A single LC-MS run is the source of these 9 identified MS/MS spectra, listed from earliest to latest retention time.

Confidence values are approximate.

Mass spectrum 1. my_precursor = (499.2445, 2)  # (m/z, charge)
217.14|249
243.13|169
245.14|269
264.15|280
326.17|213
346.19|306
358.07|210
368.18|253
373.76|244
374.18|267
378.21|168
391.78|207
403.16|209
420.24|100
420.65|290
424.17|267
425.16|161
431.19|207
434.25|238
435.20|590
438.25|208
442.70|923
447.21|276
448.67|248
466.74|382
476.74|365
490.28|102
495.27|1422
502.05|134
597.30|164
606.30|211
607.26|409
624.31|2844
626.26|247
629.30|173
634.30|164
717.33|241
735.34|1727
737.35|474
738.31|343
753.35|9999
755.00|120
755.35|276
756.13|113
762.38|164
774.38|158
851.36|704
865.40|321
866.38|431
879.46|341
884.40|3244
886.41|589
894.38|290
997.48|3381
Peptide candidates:
#1 LMEEGGPHK (prob. 99%)
Molecular formula: C42H68N12O14S; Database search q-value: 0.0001
Ion assignments: y7 = 753.35; precursor = 997.48; y8 = 884.40; y6 = 624.31; y7-H2O = 735.34; y5 = 495.27; y8++ = 442.70; b8 = 851.36; y8-H2O = 866.38; a3 = 346.19; b2 = 245.14; b3 = 374.18; y7-H2O++ = 368.18; a2 = 217.14; y6-H2O = 606.30; y4 = 438.25; y4-H2O = 420.24

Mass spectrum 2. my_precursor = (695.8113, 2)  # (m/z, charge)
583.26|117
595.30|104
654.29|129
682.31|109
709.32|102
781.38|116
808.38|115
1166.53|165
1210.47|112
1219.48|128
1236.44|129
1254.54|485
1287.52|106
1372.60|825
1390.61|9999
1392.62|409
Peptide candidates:
#1 HSDSGVVVC[Carbamidomethyl]DGMK (prob. 90%)
Molecular formula: C55H91N17O21S2; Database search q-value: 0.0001
Ion assignments: precursor = 1390.61; y11 = 1166.53; b6 = 583.26; b8 = 781.38; y7 = 808.38; b7 = 682.31; y6 = 709.32

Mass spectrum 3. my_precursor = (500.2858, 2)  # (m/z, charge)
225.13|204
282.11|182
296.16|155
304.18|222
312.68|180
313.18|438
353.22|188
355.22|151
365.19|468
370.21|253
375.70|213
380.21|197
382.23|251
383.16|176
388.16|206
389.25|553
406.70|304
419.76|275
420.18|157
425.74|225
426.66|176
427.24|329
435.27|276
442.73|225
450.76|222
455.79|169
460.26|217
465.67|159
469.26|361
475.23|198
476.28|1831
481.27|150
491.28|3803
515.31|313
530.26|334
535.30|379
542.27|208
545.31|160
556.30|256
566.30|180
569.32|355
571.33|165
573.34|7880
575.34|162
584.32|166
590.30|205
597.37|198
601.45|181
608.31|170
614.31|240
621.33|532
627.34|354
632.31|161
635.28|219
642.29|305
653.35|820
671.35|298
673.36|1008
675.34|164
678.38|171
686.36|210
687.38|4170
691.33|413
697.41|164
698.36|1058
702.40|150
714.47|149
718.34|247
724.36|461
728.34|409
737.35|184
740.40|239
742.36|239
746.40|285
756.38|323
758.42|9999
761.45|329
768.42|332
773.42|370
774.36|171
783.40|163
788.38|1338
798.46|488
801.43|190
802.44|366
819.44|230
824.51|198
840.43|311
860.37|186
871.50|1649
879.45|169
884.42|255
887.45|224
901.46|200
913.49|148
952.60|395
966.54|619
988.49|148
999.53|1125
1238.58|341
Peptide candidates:
#1 QLANPSTLR (prob. 99%)
Molecular formula: C42H74N14O14; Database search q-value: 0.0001
Ion assignments: y7 = 758.42; y5 = 573.34; y6 = 687.38; precursor-H2O++ = 491.28; y4 = 476.28; y8 = 871.50; y3 = 389.25; b2-NH3 = 225.13; b3-NH3 = 296.16

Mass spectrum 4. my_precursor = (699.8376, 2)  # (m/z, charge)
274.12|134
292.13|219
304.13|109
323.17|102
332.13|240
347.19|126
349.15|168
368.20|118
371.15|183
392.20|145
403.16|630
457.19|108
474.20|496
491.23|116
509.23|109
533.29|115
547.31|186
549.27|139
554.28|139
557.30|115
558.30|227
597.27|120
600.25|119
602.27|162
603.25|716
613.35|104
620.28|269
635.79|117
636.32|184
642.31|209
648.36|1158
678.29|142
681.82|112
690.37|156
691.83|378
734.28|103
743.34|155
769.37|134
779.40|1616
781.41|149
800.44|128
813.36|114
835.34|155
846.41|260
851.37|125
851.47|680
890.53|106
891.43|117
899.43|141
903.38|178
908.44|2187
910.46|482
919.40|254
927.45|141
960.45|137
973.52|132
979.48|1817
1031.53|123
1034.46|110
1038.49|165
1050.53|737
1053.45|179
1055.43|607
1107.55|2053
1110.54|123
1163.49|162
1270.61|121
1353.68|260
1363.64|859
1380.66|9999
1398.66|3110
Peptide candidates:
#1 QYGAAEMTSIEAK (prob. 99%)
Molecular formula: C59H95N15O22S; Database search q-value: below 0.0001
Ion assignments: precursor = 1398.66; y8 = 908.44; y11 = 1107.55; y9 = 979.48; y7 = 779.40; y6 = 648.36; y10 = 1050.53; b6-NH3 = 603.25; b4-NH3 = 403.16; b5-NH3 = 474.20; b6 = 620.28; b3-NH3 = 332.13; b2 = 292.13; y5 = 547.31; b3 = 349.15; b6-H2O = 602.27; b11-H2O = 1163.49; b8-NH3 = 835.34; y11++ = 554.28; b2-H2O = 274.12; y3 = 347.19; y12 = 1270.61; y8-NH3 = 891.43; b5 = 491.23; b10-H2O = 1034.46; b7-NH3 = 734.28

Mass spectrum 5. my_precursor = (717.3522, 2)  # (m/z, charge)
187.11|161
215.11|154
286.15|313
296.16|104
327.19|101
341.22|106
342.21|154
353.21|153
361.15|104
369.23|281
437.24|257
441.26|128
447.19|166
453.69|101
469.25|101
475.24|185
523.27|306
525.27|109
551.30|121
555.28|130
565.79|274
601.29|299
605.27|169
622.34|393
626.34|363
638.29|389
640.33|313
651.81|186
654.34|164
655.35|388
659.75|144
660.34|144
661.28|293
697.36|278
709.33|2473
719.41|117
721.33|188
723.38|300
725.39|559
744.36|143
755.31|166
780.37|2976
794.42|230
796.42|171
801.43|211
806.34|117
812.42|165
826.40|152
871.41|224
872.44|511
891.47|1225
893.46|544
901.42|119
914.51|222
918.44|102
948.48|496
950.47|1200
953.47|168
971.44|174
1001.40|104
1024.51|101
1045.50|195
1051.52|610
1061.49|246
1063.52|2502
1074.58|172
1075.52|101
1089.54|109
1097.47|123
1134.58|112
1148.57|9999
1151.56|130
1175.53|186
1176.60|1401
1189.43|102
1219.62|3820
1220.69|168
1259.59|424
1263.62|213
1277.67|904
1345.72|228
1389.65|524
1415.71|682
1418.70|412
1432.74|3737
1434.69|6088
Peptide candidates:
#1 DVAPTGLAADYNAR (prob. 99%)
Molecular formula: C61H96N18O22; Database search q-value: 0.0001
Ion assignments: y11 = 1148.57; y12 = 1219.62; y7 = 780.37; y6 = 709.33; y9 = 950.47; y10 = 1051.52; b8 = 725.39; y8 = 893.46; b13 = 1259.59; y5 = 638.29; y4 = 523.27; y12-H2O++ = 601.29; y11-H2O++ = 565.79; b9 = 796.42; b7 = 654.34; a2 = 187.11

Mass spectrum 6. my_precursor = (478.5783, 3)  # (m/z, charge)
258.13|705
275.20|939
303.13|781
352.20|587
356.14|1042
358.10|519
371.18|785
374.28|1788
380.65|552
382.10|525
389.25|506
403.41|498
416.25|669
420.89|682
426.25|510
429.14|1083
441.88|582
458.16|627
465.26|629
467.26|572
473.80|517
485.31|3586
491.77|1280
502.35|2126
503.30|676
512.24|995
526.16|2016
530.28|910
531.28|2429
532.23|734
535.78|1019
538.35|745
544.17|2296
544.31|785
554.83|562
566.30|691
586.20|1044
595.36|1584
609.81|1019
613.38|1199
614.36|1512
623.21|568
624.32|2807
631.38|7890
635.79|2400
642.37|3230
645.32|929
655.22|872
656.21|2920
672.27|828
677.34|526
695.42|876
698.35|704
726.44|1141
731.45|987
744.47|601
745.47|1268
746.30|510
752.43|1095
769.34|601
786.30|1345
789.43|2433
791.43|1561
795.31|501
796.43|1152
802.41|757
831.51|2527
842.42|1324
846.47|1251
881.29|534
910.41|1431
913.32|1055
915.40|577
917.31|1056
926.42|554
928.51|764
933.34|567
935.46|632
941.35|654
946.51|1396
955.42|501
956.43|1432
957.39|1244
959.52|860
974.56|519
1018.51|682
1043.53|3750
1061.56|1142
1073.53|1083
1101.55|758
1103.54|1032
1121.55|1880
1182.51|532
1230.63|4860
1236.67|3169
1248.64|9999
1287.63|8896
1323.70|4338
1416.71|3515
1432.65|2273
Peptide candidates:
#1 WWDDSLEQVKK (prob. 99%)
Molecular formula: C66H96N16O20; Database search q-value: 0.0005
Ion assignments: y5 = 631.38; y9-H2O = 1043.53; y4-NH3 = 485.31; y10++ = 624.32; y7 = 831.51; y9++ = 531.28; b10-NH3++ = 635.79; y3 = 374.28; y5-NH3 = 614.36; y8 = 946.51; y5-H2O = 613.38; y9 = 1061.56; y6-H2O = 726.44; y2 = 275.20; y8-H2O = 928.51; y7++ = 416.25; y8-NH3++ = 465.26; y6 = 744.47

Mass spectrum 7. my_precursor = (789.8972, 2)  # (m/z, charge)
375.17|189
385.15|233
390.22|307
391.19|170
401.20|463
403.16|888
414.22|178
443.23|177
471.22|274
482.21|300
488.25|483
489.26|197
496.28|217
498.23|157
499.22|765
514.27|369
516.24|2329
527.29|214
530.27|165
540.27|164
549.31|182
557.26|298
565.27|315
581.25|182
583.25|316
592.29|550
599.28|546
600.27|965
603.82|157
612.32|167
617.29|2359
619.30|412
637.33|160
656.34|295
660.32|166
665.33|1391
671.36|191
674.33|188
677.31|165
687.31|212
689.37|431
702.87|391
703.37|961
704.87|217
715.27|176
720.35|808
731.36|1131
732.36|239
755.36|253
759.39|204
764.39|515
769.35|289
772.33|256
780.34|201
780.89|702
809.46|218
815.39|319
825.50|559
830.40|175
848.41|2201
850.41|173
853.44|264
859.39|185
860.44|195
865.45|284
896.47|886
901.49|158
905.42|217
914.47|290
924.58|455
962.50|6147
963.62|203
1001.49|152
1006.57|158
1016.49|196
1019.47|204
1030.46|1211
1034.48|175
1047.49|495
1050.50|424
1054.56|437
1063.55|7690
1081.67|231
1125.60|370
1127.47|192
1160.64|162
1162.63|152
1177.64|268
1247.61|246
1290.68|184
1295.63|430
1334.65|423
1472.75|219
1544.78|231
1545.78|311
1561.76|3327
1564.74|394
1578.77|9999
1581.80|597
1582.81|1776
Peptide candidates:
#1 SSNNITPTVFEDVR (prob. 99%)
Molecular formula: C67H107N19O25; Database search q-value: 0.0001
Ion assignments: y9 = 1063.55; y8 = 962.50; b6 = 617.29; b5 = 516.24; y7-NH3 = 848.41; y5 = 665.33; b6-NH3 = 600.27; b4 = 403.16; b9-H2O = 896.47; b5-NH3 = 499.22; precursor-H2O++ = 780.89; b6-H2O = 599.28; y6 = 764.39; a5 = 488.25; y12++ = 702.87; b8 = 815.39; b9 = 914.47; y7 = 865.45; b4-H2O = 385.15; y11 = 1290.68; int. NNIT = 443.23; y11-NH3++ = 637.33; b5-H2O = 498.23

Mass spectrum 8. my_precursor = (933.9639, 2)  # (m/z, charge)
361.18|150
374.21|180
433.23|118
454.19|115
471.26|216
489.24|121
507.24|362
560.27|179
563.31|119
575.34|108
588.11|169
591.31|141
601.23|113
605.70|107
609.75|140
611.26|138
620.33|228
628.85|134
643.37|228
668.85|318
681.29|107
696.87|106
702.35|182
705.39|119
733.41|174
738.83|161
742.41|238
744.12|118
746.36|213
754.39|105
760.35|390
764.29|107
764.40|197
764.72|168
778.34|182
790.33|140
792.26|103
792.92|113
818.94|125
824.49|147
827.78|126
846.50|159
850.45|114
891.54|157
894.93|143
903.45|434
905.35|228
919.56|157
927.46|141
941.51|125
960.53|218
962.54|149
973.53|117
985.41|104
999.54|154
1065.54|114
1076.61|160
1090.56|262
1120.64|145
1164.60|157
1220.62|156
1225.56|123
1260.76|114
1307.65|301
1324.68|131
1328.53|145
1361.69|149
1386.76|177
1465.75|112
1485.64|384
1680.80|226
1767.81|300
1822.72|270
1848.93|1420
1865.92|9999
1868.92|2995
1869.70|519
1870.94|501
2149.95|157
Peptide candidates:
#1 VSQSSASMENLLIASDSK (prob. 90%)
Molecular formula: C76H131N21O31S; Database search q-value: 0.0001
Ion assignments: y5 = 507.24; y12 = 1307.65; y17 = 1767.81; y6 = 620.33; y16 = 1680.80; y9 = 960.53; b8 = 778.34; b6 = 560.27; y7 = 733.41; y8 = 846.50; y11 = 1220.62; y14 = 1465.75

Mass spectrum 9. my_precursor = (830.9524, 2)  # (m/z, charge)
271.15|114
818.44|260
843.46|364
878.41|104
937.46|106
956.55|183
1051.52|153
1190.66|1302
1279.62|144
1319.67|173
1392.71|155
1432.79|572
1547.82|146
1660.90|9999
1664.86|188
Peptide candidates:
#1 IDLEPHISEPELIR (prob. 90%)
Molecular formula: C74H121N19O24; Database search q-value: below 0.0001
Ion assignments: precursor = 1660.90; y10 = 1190.66; y12 = 1432.79; y7 = 843.46; b7 = 818.44; y8 = 956.55; y11 = 1319.67; y13 = 1547.82

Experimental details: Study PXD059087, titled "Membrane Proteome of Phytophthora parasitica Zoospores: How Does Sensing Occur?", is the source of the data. Sample: Phytophthora nicotianae. Experimental condition: material: zoospore flagella membrane fraction; time: zoospore stage; medium: V8 liquid medium, then 2% water agar for 7 days, zoospores released in water; extract: membrane-enriched (Mem-PER), SDS-PAGE gel band in-gel tryptic digest. The protease here was trypsin. These spectra were measured on timsTOF Pro.